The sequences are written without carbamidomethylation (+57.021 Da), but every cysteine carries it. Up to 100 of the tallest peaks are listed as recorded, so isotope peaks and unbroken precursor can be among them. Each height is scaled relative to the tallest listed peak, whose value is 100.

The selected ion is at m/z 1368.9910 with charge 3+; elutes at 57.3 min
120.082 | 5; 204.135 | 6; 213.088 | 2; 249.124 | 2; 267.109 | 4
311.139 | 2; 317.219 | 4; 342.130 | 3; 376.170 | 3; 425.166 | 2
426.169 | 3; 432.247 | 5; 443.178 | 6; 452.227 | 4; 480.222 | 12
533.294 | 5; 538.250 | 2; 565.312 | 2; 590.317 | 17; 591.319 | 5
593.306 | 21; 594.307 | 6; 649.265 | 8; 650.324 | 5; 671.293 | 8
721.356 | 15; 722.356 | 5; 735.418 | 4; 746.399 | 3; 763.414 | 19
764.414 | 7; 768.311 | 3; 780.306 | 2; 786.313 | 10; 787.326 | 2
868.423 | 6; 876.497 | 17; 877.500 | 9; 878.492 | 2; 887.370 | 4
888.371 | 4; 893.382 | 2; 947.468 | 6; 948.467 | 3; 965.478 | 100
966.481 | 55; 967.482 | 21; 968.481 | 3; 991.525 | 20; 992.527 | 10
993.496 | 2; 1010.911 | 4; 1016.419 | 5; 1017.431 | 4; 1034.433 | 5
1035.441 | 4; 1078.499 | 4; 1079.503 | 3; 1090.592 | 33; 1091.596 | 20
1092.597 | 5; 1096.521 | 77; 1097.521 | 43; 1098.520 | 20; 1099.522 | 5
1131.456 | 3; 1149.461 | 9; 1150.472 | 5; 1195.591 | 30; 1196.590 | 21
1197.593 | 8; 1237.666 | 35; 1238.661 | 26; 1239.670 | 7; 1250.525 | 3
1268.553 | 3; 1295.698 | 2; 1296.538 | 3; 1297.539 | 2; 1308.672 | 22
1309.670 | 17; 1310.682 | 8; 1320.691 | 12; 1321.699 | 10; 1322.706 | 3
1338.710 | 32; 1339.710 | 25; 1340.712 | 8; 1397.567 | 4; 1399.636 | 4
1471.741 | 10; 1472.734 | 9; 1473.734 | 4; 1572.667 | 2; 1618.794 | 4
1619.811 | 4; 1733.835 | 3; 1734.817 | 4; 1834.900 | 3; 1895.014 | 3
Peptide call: HENVIGLLDVFTPDETLDDFTDFYLVMPFMGTDLGK [99%]
PTMs: none | Monoisotopic mass: 4103.9424 Da | Share of listed intensity explained: 88% | Protein: Mitogen-activated protein kinase 12 (MAPK12, P53778) | Neutral mass: 4103.951 Da | Order not shown by the fragments: H1-E2, N3-V4, P13-T21, G35-K36
What each peak is: 120.082 = F immonium, 204.135 = y2, 213.088 = int. PD, 249.124 = int. FT, 267.109 = b2, 311.139 = int. FY, 317.219 = y3, 342.130 = int. PDE, 376.170 = int. MPF, 426.169 = int. DFY, 432.247 = y4, 443.178 = int. TPDE, 452.227 = a4, 480.222 = b4, 533.294 = y5, 565.312 = a5, 590.317 = y6, 591.319 = y6 isotope, 593.306 = b5, 594.307 = b5 isotope, 649.265 = int. PFMGTD, 650.324 = b6, 671.293 = int. PDETLD, 721.356 = y7, 722.356 = y7 isotope, 735.418 = a7, 763.414 = b7, 764.414 = b7 isotope, 868.423 = y8, 876.497 = b8, 877.500 = b8 isotope, 965.478 = y9, 966.481 = y9 isotope, 967.482 = y9 2nd isotope, 968.481 = y9 3rd isotope, 991.525 = b9, 992.527 = b9 isotope, 1090.592 = b10, 1091.596 = b10 isotope, 1092.597 = b10 2nd isotope, 1096.521 = y10, 1097.521 = y10 isotope, 1098.520 = y10 2nd isotope, 1099.522 = y10 3rd isotope, 1195.591 = y11, 1196.590 = y11 isotope, 1197.593 = y11 2nd isotope, 1237.666 = b11, 1238.661 = b11 isotope, 1239.670 = b11 2nd isotope, 1308.672 = y12, 1309.670 = y12 isotope, 1310.682 = y12 2nd isotope, 1320.691 = b12-18, 1321.699 = b12-18 isotope, 1322.706 = b12-18 2nd isotope, 1338.710 = b12, 1339.710 = b12 isotope, 1340.712 = b12 2nd isotope, 1471.741 = y13, 1472.734 = y13 isotope, 1473.734 = y13 2nd isotope, 1618.794 = y14, 1733.835 = y15

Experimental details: The sample was obtained from Homo sapiens. Digestion protease: trypsin. MS2 fragmentation method: HCD.